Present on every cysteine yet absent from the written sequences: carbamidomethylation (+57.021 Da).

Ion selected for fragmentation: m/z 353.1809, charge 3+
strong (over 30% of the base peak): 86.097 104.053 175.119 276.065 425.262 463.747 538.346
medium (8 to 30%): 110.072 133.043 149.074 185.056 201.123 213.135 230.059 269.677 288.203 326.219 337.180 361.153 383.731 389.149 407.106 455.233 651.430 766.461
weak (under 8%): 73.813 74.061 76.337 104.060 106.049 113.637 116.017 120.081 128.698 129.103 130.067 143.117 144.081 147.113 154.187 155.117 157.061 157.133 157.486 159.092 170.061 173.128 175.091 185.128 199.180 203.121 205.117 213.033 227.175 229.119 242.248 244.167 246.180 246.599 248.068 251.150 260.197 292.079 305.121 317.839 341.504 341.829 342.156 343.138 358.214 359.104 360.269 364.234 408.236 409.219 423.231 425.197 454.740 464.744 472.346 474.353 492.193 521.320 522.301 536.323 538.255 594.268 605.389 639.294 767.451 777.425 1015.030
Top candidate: MCDILHIR
P(correct): 99%
Matched intensity: 76%
Bonds covered: 7 of 7
From protein: Cytochrome P450 (PSYICH_LOCUS5171, A0A9P0CLY5)
Species: Psylliodes chrysocephalus
Measured neutral mass: 1056.521 Da
Fragment matches:
mz,ion
86.097,imm. L/I
104.053,imm. M
110.072,imm. H
133.043,imm. C(cam)
175.119,y1
199.180,int. IL-CO
201.123,int. DI-CO
213.135,y3^2+
227.175,int. IL
229.119,int. DI
248.068,int. CD-CO
251.150,int. LH
269.677,y4^2+
276.065,int. CD
288.203,y2
292.079,b2
326.219,y5^2+
364.234,int. ILH
383.731,y6^2+
389.149,int. CDI
407.106,b3
408.236,y3-NH3
425.262,y3
454.740,y7-H2O^2+
455.233,y7-NH3^2+
463.747,y7^2+
521.320,y4-NH3
538.346,y4
651.430,y5
766.461,y6

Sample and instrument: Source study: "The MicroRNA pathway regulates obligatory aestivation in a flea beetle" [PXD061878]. The material is from Psylliodes chrysocephalus. Proteins were proteolysed with trypsin. Spectra were acquired by HCD fragmentation; the instrument was Q Exactive.